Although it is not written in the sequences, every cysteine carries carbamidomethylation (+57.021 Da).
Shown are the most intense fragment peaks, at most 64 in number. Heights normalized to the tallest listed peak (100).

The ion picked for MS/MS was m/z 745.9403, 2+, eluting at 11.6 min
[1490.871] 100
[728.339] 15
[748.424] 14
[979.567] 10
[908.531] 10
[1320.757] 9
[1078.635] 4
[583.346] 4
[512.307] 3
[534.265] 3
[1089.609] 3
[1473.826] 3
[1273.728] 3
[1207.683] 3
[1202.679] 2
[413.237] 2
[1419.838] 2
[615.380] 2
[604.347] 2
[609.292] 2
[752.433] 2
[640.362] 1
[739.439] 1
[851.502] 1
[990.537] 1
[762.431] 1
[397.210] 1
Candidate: AVLEVAGVHNVLAKA - near certain, 99%
Elemental formula: C67H115N19O19
Error: +2.9 ppm
Intensity explained: 81%
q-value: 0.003
Peak assignments: 413.237 -> b4, 512.307 -> b5, 583.346 -> b6, 604.347 -> y12++, 615.380 -> y6, 640.362 -> b7, 739.439 -> b8, 752.433 -> y7, 851.502 -> y8, 908.531 -> y9, 979.567 -> y10, 990.537 -> b10, 1078.635 -> y11, 1089.609 -> b11, 1202.679 -> b12, 1207.683 -> y12, 1273.728 -> b13, 1320.757 -> y13, 1419.838 -> y14, 1490.871 -> precursor

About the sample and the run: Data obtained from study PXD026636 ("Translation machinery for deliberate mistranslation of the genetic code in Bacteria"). Organism of origin: Escherichia coli. The peptides result from digestion with trypsin. Source instrument: timsTOF Pro.